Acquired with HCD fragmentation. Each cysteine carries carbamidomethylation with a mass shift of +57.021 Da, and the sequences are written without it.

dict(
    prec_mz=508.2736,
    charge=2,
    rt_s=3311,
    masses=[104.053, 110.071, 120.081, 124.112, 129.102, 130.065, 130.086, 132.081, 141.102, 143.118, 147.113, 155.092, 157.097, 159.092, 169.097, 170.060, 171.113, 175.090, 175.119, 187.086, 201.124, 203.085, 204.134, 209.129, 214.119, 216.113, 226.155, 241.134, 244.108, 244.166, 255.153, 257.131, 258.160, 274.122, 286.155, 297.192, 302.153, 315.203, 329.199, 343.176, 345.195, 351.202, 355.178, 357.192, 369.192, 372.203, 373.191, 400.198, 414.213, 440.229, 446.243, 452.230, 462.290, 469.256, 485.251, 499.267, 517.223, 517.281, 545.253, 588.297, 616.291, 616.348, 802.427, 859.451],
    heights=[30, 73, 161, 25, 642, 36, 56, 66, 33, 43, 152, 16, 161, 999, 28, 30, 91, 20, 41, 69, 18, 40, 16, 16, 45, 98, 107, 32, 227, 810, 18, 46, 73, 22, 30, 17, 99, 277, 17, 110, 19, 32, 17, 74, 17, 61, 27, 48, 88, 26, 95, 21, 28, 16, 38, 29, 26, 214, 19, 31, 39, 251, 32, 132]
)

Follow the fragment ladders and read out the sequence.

The 2+ precursor at m/z 508.2736 corresponds to a neutral mass of 1014.533 Da.

The y series is read from the C-terminus and starts from water plus a proton (19.018):
y1 147.113: +128.095 = K
y2 244.166: +97.053 = P
y3 315.203: +71.037 = A
y4 446.243: +131.040 = M
y5 517.281: +71.038 = A
y6 616.348: +99.067 = V
y7 802.427: +186.079 = W
y8 859.451: +57.024 = G
Difference between MH+ and the last y ion: 156.09 = a gap, perhaps R, or G + V

b ions: N-terminus first, starting mass one proton (1.007):
b? 157.097: +156.090 = a gap, perhaps R, or G + V
b? 214.119: +57.022 = G
b? 400.198: +186.079 = W
b? 499.267: +99.069 = V

From these steps alone: [156.090]GWVAMAPK.

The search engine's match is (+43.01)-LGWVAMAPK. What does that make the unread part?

(+43.01)-L weighs 156.090, for the gap of 156.090.
Whole peptide: calculated 1014.532 Da, measured 1014.533.

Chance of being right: 99%
Annotation: 104.05 [immonium M]; 129.10 [a1]; 130.09 [y1-NH3]; 141.10 [AP-CO internal]; 143.12 [VA-CO internal]; 147.11 [y1]; 157.10 [b1]; 159.09 [immonium W]; 169.10 [AP internal]; 171.11 [VA internal]; 175.09 [AM-CO internal]; 203.09 [AM internal]; 214.12 [b2]; 216.11 [GW-CO internal]; 226.16 [y2-H2O]; 244.11 [GW internal]; 244.17 [y2]; 258.16 [WV-CO internal]; 274.12 [AMA internal]; 286.16 [WV internal]; 297.19 [y3-H2O]; 302.15 [VAM internal]; 315.20 [y3]; 343.18 [GWV internal]; 357.19 [WVA internal]; 372.20 [a3]; 373.19 [VAMA internal]; 400.20 [b3]; 414.21 [GWVA internal]; 446.24 [y4]; 499.27 [b4]; 517.28 [y5]; 616.35 [y6]; 802.43 [y7]; 859.45 [y8]